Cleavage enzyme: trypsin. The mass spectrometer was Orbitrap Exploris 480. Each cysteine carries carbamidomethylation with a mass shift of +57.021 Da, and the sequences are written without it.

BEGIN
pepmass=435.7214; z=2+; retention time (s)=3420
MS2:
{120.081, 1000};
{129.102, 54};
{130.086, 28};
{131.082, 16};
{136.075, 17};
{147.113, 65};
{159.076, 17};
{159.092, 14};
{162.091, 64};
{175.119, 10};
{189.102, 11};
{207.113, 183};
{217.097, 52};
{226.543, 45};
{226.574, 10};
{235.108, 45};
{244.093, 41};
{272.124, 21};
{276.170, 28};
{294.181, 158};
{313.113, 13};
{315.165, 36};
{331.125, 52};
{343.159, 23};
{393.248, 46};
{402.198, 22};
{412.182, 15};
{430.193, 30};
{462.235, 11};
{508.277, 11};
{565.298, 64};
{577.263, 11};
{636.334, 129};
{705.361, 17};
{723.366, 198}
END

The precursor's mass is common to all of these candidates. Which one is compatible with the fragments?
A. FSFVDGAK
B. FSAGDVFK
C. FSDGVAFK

B
Matching the b and y ions to the spectrum gives 4 for A, 9 for B and 6 for C.

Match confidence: high
What each peak is: 147.11 y1; 294.18 y2; 393.25 y3; 508.28 y4; 565.30 y5; 636.33 y6; 723.37 y7; 235.11 b2; 577.26 b6; 129.10 y1-H2O; 130.09 y1-NH3; 276.17 y2-H2O; 705.36 y7-H2O; 217.10 b2-H2O; 207.11 a2; 131.08 int(SA-CO); 159.08 int(SA); 244.09 int(AGD); 272.12 int(GDV); 331.13 int(SAGD); 343.16 int(AGDV); 120.08 F immonium